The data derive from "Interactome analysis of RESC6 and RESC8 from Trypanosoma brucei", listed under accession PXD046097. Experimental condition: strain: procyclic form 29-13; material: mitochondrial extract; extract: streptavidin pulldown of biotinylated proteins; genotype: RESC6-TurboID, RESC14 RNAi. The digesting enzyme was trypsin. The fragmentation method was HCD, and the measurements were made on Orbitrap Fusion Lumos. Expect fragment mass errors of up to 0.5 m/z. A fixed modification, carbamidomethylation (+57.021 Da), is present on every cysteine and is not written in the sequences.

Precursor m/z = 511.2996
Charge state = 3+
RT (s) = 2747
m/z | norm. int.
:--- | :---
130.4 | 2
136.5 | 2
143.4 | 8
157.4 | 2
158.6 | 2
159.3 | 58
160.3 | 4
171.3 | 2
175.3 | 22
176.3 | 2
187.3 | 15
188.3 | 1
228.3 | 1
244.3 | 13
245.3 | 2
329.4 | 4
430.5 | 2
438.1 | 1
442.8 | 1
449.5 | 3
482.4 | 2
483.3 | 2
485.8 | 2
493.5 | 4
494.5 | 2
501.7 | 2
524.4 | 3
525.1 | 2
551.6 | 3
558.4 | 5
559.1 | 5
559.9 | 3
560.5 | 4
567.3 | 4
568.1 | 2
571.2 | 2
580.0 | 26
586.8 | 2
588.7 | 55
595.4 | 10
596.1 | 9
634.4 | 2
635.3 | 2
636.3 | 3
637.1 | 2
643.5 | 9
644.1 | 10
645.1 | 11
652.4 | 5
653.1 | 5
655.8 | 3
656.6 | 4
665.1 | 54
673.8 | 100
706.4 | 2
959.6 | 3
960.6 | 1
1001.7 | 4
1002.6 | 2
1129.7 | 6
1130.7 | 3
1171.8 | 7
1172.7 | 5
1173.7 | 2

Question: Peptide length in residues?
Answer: Residue count: 14.

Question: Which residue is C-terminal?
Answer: Arginine [R].

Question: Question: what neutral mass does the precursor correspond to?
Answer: 1530.877 Da, found by subtracting 1.00728 from the m/z and multiplying the difference by 3.

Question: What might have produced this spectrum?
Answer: SVGIGAYLNRIGRR
Confidence: very strong
Runners-up: none close

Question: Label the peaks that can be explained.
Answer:
a2+	159.3
y1+	175.3
b2+	187.3
b3+	244.3
y4+	501.7
y8++	524.4
y10++	588.7
y11++	645.1
y12++	673.8

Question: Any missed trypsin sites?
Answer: The enzyme failed to cut after R10 and R13, giving a count of 2.